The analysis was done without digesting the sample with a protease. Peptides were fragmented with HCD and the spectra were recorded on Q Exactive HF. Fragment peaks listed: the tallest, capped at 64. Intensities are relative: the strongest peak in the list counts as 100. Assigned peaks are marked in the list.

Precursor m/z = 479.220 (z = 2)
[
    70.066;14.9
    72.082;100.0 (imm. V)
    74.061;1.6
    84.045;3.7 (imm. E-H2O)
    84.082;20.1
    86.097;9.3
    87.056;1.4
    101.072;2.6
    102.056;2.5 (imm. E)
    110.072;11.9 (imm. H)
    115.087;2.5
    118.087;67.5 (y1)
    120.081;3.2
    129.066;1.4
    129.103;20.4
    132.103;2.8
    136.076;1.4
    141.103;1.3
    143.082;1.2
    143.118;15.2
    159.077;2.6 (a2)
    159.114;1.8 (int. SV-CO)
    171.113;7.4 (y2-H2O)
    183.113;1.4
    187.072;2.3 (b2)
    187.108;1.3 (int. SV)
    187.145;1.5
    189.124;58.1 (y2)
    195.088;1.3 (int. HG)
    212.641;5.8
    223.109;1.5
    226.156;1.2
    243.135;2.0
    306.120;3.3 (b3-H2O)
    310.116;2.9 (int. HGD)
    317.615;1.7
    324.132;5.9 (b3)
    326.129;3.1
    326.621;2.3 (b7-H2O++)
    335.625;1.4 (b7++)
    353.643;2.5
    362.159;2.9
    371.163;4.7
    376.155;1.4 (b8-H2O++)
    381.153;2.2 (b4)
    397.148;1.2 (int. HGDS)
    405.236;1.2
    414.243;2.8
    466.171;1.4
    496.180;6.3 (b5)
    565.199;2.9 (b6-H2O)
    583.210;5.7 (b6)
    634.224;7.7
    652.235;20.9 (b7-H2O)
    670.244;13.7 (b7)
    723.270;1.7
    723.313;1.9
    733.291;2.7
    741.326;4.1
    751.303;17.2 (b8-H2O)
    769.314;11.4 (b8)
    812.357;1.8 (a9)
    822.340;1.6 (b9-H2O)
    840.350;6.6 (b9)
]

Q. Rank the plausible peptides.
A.
- GEHGDSSVAV (0.99)

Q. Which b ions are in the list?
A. b2, b3, b4, b5, b6, b7, b8 and b9.

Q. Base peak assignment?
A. The annotation at m/z 72.082 is imm. V, which stands for the immonium ion of valine.